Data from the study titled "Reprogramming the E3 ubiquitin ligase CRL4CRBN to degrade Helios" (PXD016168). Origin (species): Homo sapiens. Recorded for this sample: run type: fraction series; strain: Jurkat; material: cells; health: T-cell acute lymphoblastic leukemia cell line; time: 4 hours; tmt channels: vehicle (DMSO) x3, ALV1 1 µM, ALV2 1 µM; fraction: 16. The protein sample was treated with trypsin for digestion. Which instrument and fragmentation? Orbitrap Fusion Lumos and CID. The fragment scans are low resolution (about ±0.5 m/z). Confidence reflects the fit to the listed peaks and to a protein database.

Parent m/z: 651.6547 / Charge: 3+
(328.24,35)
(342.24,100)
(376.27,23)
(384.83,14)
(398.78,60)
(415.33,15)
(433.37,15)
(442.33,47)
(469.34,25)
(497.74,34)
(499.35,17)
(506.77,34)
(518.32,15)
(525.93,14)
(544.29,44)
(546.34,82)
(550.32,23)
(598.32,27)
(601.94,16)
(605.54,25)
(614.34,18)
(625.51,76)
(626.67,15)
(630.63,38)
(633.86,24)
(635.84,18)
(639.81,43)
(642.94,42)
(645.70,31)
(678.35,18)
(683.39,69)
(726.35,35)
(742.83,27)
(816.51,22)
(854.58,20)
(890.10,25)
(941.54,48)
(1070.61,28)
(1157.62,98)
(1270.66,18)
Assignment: [TMT6plex]-ANMHISESQQEFFR, high
Mods: a TMT 6/10/11-plex tag on the N-terminus; Intensity explained: 67%; Protein: Uncharacterized protein C1orf21 (C1orf21, Q9H246); Position in protein: 88-101; Organism: Homo sapiens; Precursor neutral mass: 1951.942 Da
Peak identities:
(328.24,35) unknown
(342.24,100) b4++
(376.27,23) unknown
(384.83,14) unknown
(398.78,60) b5++
(415.33,15) b2
(433.37,15) unknown
(442.33,47) b6++
(469.34,25) y3
(497.74,34) unknown
(499.35,17) unknown
(506.77,34) b7++
(518.32,15) a3
(525.93,14) unknown
(544.29,44) unknown
(546.34,82) b3
(550.32,23) b8++
(598.32,27) y4
(601.94,16) unknown
(605.54,25) b9-H2O++
(614.34,18) b9++
(625.51,76) unknown
(626.67,15) unknown
(630.63,38) unknown
(633.86,24) unknown
(635.84,18) y10++
(639.81,43) unknown
(642.94,42) unknown
(645.70,31) parent-H2O+++
(678.35,18) b10++
(683.39,69) b4
(726.35,35) y5
(742.83,27) b11++
(816.51,22) b12++
(854.58,20) y6
(890.10,25) b13++
(941.54,48) y7
(1070.61,28) y8
(1157.62,98) y9
(1270.66,18) y10